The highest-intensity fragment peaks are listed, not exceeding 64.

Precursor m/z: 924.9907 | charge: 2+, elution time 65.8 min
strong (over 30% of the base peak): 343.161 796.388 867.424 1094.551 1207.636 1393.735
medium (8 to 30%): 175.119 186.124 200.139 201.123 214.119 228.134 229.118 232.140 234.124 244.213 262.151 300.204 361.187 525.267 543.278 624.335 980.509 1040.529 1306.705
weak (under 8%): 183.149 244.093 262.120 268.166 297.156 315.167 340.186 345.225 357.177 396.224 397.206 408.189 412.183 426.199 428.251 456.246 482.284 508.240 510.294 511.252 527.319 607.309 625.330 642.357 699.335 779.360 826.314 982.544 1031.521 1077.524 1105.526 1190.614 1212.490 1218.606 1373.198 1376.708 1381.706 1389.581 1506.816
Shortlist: {"VENLSVLNLAPGC(+57.02)HIGR": "99%"}
PTMs: carbamidomethylation on C13
Monoisotopic mass: 1847.9676 Da
Intensity explained: 72%
Bond coverage: 14 of 16
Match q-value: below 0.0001
Residues the ladder does not order: V1-E2, G12-C13
Explained peaks:
175.119	y1
200.139	int. NL-CO
201.123	a2
228.134	int. NL
229.118	b2
232.140	y2
244.093	int. EN
315.167	a3
343.161	b3
345.225	y3
357.177	int. ENL
396.224	int. NLAP
428.251	a4
456.246	b4
482.284	y4
525.267	b5-H2O
543.278	b5
624.335	b6-H2O
699.335	y6
779.360	y7-NH3
796.388	y7
867.424	y8
980.509	y9
1077.524	y10-NH3
1094.551	y10
1190.614	y11-NH3
1207.636	y11
1306.705	y12
1376.708	y13-NH3
1393.735	y13
1506.816	y14

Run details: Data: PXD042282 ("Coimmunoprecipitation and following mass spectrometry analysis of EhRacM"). Species of origin: Entamoeba histolytica HM-1:IMSS. Conditions of this sample: strain: HM-1:IMSS; material: trophozoites; genotype: empty vector (pEhEx-HA mock); treatment: DSP crosslinking; medium: BIS medium; extract: anti-HA co-immunoprecipitation eluate. Protease: trypsin. The instrument used was Orbitrap Fusion Lumos.